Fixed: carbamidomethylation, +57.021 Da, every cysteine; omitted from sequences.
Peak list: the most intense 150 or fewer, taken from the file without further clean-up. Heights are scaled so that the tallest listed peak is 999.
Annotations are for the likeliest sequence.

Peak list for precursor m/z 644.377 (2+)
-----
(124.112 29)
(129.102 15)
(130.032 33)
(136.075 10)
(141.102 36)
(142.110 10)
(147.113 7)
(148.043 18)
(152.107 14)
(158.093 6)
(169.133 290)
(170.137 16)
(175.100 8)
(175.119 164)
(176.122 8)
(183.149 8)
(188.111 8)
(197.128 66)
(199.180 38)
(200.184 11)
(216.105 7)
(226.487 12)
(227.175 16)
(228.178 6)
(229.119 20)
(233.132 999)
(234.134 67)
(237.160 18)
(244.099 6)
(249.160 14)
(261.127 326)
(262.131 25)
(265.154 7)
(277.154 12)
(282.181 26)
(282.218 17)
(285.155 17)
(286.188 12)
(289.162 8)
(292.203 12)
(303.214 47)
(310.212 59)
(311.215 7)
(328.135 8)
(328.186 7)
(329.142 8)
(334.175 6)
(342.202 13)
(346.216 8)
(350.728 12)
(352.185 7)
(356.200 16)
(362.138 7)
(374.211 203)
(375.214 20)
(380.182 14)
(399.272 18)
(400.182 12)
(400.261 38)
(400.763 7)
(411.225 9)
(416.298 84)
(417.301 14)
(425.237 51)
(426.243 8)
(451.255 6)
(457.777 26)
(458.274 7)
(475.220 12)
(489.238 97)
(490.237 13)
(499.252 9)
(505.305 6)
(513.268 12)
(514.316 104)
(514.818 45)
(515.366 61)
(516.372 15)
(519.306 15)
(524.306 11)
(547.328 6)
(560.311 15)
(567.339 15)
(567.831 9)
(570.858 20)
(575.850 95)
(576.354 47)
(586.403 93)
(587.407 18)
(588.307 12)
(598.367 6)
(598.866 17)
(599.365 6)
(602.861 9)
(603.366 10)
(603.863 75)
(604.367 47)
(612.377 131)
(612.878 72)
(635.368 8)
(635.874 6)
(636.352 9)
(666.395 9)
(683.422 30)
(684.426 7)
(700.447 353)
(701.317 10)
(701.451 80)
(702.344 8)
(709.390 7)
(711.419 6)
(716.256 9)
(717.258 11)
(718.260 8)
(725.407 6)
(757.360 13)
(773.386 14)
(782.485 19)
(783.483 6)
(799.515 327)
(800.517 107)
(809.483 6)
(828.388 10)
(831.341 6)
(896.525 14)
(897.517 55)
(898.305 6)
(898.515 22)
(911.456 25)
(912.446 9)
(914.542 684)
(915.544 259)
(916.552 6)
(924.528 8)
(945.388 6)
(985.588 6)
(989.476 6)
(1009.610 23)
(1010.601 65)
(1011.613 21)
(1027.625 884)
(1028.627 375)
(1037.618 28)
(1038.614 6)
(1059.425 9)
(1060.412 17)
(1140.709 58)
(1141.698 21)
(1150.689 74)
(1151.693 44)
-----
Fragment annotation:
175.119	y1 +R
303.214	y2 +K
416.298	y3 +L
515.366	y4 +V
586.403	y5 +A
700.447	y6 +N
350.728	y6++
799.515	y7 +V
400.261	y7++
914.542	y8 +D
457.777	y8++
1027.625	y9 +L
514.316	y9++
1140.709	y10 +I
570.858	y10++
261.127	b2 +M[Oxidation]I
374.211	b3 +L
489.238	b4 +D
588.307	b5 +V
702.344	b6 +N
773.386	b7 +A
158.093	y1-NH3
286.188	y2-NH3
399.272	y3-NH3
683.422	y6-NH3
782.485	y7-NH3
896.525	y8-H2O
897.517	y8-NH3
1009.610	y9-H2O
1010.601	y9-NH3
197.128	b2-CH4SO
310.212	b3-CH4SO
356.200	b3-H2O
425.237	b4-CH4SO
524.306	b5-CH4SO
709.390	b7-CH4SO
233.132	a2
346.216	a3
560.311	a5
612.377	prec-CH4SO++
635.368	prec-H2O++
199.180	internal IL-CO
227.175	internal IL
229.119	internal LD
285.155	internal VNA
328.186	internal LDV
342.202	internal ILD
400.182	internal DVNA
176.122	y1 13C
200.184	internal IL-CO 13C
228.178	internal IL 13C
234.134	a2 13C
262.131	b2 13C
311.215	b3-CH4SO 13C
375.214	b3 13C
400.763	y7++ 13C
417.301	y3 13C
426.243	b4-CH4SO 13C
458.274	y8++ 13C
490.237	b4 13C
514.818	y9++ 13C
516.372	y4 13C
587.407	y5 13C
612.878	prec-CH4SO++ 13C
635.874	prec-H2O++ 13C
684.426	y6-NH3 13C
701.451	y6 13C
783.483	y7-NH3 13C
800.517	y7 13C
898.515	y8-NH3 13C
915.544	y8 13C
916.552	y8 13C2
1011.613	y9-NH3 13C
1028.627	y9 13C
Interpretation: M[Oxidation]ILDVNAVLKR [99%]
Modifications: oxidation on M1 | Formula: C56H102N16O16S | Explained intensity: 82% | Bond coverage: 10 of 10 | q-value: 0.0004 | Observed mass: 1286.739 Da | Order not shown by the fragments: none

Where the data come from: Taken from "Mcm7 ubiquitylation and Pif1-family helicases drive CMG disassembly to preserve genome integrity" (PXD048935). Origin (species): Saccharomyces cerevisiae. The study asks which proteins partner with the F-box protein Dia2 of the SCF-Dia2 ubiquitin ligase in budding yeast, and which partners depend on the Dia2 TPR domain. Protein A-tagged Dia2 or Dia2∆TPR was immunoprecipitated from S-phase cell extracts. Controls were TAP tag alone and TAP-tagged Sld5 of the CMG helicase. Conditions of this sample: strain: W303 background; material: cell extract immunoprecipitate; time: mid S-phase; extract: IgG immunoprecipitation, gel lane cut into 40 slices. The protease used was trypsin. Source instrument: Orbitrap Exploris 480.